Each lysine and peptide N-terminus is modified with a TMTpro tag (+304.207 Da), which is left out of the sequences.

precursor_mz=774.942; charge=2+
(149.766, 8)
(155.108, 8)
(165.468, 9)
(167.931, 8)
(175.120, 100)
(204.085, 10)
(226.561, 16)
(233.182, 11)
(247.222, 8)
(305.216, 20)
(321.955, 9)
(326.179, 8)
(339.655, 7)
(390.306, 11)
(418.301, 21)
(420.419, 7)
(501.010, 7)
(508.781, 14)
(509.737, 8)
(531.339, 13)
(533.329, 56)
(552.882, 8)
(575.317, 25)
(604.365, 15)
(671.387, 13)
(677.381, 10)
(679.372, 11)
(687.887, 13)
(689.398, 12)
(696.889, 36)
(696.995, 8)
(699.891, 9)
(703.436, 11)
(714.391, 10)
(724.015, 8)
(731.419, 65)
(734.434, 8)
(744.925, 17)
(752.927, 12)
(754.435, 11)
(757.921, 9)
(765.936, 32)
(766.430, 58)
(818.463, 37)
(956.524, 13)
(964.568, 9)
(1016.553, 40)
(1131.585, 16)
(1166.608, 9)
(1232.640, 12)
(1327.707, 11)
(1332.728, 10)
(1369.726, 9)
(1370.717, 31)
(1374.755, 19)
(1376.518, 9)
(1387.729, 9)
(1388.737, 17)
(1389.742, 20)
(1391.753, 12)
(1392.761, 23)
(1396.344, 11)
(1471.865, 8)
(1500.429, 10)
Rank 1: IDAVDAETVRR (very high)
Molecular formula: C59[13C]7H114N18[15N]2O22 | Calculated mass: 1547.8592 Da | Matched intensity: 51% | Cleavages seen: 7 of 10 | From protein: Mitochondrial-processing peptidase subunit beta (Pmpcb, Q9CXT8) | Observed mass: 1547.869 Da | Residues whose order the peaks leave open: A6-E7, T8-R10
Interpreted peaks: y1 = 175.120, y6 = 731.419, prec-NH3^2 = 766.430, b2 = 533.329, y9 = 1016.553, b5 = 818.463, prec-H2O^2 = 765.936, b1 = 418.301, intact tag = 305.216, b10 = 1374.755, y10 = 1131.585, b3 = 604.365, y9^2 = 508.781, b10^2 = 687.887, y4 = 531.339, b10-NH3^2 = 679.372, a1 = 390.306, b4 = 703.436, y6-NH3 = 714.391

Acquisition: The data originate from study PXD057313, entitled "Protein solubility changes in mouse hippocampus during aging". The sample derives from Mus musculus. Sample conditions: run type: fraction series; material: hippocampus; fraction: 27. Digestion: trypsin. How were the spectra acquired? On Orbitrap Exploris 480, using HCD.